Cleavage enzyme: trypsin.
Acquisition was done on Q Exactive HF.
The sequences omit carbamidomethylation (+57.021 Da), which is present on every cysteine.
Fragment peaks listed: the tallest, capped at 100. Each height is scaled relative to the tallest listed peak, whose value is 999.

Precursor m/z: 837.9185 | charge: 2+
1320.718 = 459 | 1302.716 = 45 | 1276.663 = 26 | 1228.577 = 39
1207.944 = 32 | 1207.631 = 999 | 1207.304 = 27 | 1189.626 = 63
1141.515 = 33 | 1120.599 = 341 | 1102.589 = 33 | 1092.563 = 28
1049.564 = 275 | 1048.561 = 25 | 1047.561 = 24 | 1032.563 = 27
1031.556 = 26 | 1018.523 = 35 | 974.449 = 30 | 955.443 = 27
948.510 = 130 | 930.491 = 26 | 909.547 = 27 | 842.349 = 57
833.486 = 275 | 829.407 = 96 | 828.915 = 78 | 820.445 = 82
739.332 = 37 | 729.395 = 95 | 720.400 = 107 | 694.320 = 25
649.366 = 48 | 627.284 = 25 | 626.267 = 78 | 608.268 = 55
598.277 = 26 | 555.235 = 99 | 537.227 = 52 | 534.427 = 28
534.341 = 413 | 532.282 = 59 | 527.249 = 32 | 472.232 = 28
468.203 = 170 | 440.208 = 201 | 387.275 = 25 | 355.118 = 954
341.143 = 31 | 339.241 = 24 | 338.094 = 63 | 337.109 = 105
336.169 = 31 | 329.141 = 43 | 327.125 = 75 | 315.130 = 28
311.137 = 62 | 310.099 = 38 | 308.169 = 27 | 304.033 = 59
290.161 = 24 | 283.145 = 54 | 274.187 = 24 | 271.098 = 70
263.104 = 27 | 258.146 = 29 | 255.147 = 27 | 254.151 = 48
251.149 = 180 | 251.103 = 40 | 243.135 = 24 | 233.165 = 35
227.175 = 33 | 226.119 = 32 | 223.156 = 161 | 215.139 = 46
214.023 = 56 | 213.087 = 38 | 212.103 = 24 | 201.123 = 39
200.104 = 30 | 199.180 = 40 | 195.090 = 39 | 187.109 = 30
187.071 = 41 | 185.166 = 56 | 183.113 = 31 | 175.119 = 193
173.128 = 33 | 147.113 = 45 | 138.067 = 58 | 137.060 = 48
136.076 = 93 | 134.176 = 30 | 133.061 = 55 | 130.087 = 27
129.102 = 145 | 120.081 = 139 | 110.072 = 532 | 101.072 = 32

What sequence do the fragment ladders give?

A precursor at m/z 837.9185 with charge 2+ means a neutral mass of 1673.822 Da.

For the y series, read from the C-terminus and start from water plus a proton (19.018):
y1 175.119: +156.101 = R
y2 274.187: +99.068 = V
y3 387.275: +113.088 = L/I
y4 534.341: +147.066 = F
y5 649.366: +115.025 = D
y6 720.400: +71.034 = A
y7 833.486: +113.086 = L/I
y8 948.510: +115.024 = D
y9 1049.564: +101.054 = T
y10 1120.599: +71.035 = A
y11 1207.631: +87.032 = S
y12 1320.718: +113.087 = L/I
Remainder from the last y ion to MH+: 354.11 = an unassigned stretch

b ladder as read from the N-terminus, with a proton (1.007) as the base:
b? 355.118: +354.111 = an unassigned stretch
b? 468.203: +113.085 = L/I
b? 555.235: +87.032 = S
b? 626.267: +71.032 = A
b? 842.349: +216.082 = tentatively D + T, or E + S, order unknown

Sequence with mass gaps: [354.111 Da]LSATDLADFLVR. Mass does not tell L from I, so L stands for either.

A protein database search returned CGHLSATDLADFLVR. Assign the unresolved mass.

Gap 354.111 -> C(+57.02)GH (354.111)
Total: 1673.820 Da calculated, 1673.822 Da from the precursor.

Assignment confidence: 99%
What each peak is: y1 at 175.119 | y2 at 274.187 | y3 at 387.275 | y4 at 534.341 | y5 at 649.366 | y6 at 720.400 | y7 at 833.486 | y8 at 948.510 | y9 at 1049.564 | y10 at 1120.599 | y11 at 1207.631 | y12 at 1320.718 | y13++ at 729.395 | b3 at 355.118 | b4 at 468.203 | b5 at 555.235 | b6 at 626.267 | b8 at 842.349 | y9-H2O at 1031.556 | y10-H2O at 1102.589 | y11-H2O at 1189.626 | y12-H2O at 1302.716 | b3-H2O at 337.109 | b5-H2O at 537.227 | b6-H2O at 608.268 | a3 at 327.125 | a4 at 440.208 | a6 at 598.277 | precursor-H2O++ at 828.915 | precursor-NH3++ at 829.407 | int. LS-CO at 173.128 | int. LS-H2O at 183.113 | int. AD at 187.071 | int. LS at 201.123 | int. HL-CO at 223.156 | int. HL at 251.149 | int. DF at 263.104 | int. GHL at 308.169 | imm. H at 110.072 | imm. F at 120.081 | y9-H2O isotope at 1032.563